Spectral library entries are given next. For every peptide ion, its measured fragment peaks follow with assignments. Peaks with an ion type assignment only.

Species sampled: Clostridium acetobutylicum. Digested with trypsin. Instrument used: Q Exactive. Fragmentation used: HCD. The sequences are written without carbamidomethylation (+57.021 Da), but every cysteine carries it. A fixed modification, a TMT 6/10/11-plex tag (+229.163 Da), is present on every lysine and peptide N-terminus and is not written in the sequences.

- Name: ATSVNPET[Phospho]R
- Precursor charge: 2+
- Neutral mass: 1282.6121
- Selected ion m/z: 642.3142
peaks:
* 112.087;2 "imm R-NH3"
* 157.107;1 "y1-H2O"
* 158.092;1 "y1-NH3"
* 175.118;9 "y1"
* 230.169;17 "tag ion"
* 258.155;5 "y2-H3PO4"
* 273.211;2 "a1"
* 301.206;2 "b1"
* 402.253;1 "b2"
* 484.247;2 "y4-H3PO4"
* 560.354;1 "a4"
* 588.353;2 "b4"
* 593.322;100 "parent-H3PO4^2"
* 702.397;7 "b5"
* 928.487;3 "b7"
Conf.: secure, 99%

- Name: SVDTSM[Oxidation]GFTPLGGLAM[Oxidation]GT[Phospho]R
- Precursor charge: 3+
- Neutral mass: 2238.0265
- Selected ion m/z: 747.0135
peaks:
* 120.080;100 "imm F"
* 175.118;26 "y1"
* 230.169;79 "tag ion"
* 306.143;16 "GFT internal"
* 485.759;16 "y10-H3PO4^2"
* 531.298;29 "b3"
* 534.747;15 "y10^2"
* 632.343;23 "b4"
* 701.366;34 "b5-H2O"
* 719.372;38 "b5"
* 760.372;37 "y8-H3PO4"
* 858.350;21 "y8"
* 859.431;17 "b7-CH4SO"
* 866.411;22 "b6"
* 923.428;48 "b7"
* 970.510;50 "y10-H3PO4"
* 1004.490;18 "y10-CH4SO"
* 1068.487;24 "y10"
* 1070.489;15 "b8"
* 1107.542;13 "b9-CH4SO"
* 1171.543;22 "b9"
Conf.: secure, 99%

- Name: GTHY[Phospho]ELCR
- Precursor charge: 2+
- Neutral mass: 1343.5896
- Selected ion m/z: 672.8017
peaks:
* 110.071;5 "imm H"
* 112.087;9 "imm R-NH3"
* 133.042;4 "imm C(cam)"
* 175.118;33 "y1"
* 230.169;35 "tag ion"
* 287.191;9 "b1"
* 318.122;9 "y2-NH3"
* 335.148;7 "y2"
* 360.242;4 "a2"
* 384.666;4 "b4^2"
* 388.237;9 "b2"
* 440.181;4 "b5-H2O^2"
* 448.231;15 "y3"
* 449.187;24 "b5^2"
* 505.729;6 "b6^2"
* 525.296;7 "b3"
* 623.812;37 "parent-H3PO4^2"
* 663.793;100 "parent-H2O^2"
* 820.302;4 "y5"
* 897.369;10 "b5"
* 957.357;5 "y6"
* 992.442;4 "b6-H2O"
* 1010.450;5 "b6"
* 1058.408;4 "y7"
Conf.: secure, 99%

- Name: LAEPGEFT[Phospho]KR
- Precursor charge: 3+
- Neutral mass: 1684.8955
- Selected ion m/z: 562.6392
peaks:
* 102.055;3 "imm E"
* 120.081;5 "imm F"
* 175.119;9 "y1"
* 230.170;27 "tag ion"
* 266.691;7 "y2^2"
* 308.209;3 "y3-H3PO4^2"
* 343.254;4 "b1"
* 381.744;10 "y4-H3PO4^2"
* 414.291;4 "b2"
* 515.342;3 "a3"
* 523.302;14 "y7-H3PO4^2"
* 529.978;100 "parent-H3PO4^3"
* 543.332;11 "b3"
* 623.341;2 "y9-H3PO4^2"
* 697.410;3 "b5"
* 826.448;5 "b6"
Conf.: secure, 99%

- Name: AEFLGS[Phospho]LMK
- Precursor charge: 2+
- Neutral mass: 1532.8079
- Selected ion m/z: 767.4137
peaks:
* 102.054;2 "imm E"
* 120.079;1 "imm F"
* 230.167;16 "tag ion"
* 273.209;2 "a1"
* 301.204;3 "b1"
* 376.271;20 "y1"
* 430.245;6 "b2"
* 507.311;3 "y2"
* 549.317;1 "a3"
* 577.310;4 "b3"
* 620.394;3 "y3"
* 690.392;4 "b4"
* 718.414;100 "parent-H3PO4^2"
* 746.433;6 "y5-H3PO4"
* 816.435;3 "b6-H3PO4"
* 859.516;2 "y6-H3PO4"
* 929.517;2 "b7-H3PO4"
* 1006.583;2 "y7-H3PO4"
* 1135.621;2 "y8-H3PO4"
Conf.: secure, 99%

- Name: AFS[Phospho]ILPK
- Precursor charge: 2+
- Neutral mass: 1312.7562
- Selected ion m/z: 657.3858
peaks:
* 120.079;4 "imm F"
* 230.168;24 "tag ion"
* 273.209;5 "a1"
* 301.203;12 "b1"
* 376.271;22 "y1"
* 420.275;3 "a2"
* 448.270;5 "b2"
* 473.323;27 "y2"
* 517.290;9 "b3-H3PO4"
* 586.404;5 "y3"
* 608.390;100 "parent-H3PO4^2"
* 630.376;6 "b4-H3PO4"
* 699.488;3 "y4"
* 743.456;10 "b5-H3PO4"
* 768.508;4 "y5-H3PO4"
* 841.429;2 "b5"
* 915.575;3 "y6-H3PO4"
Conf.: secure, 99%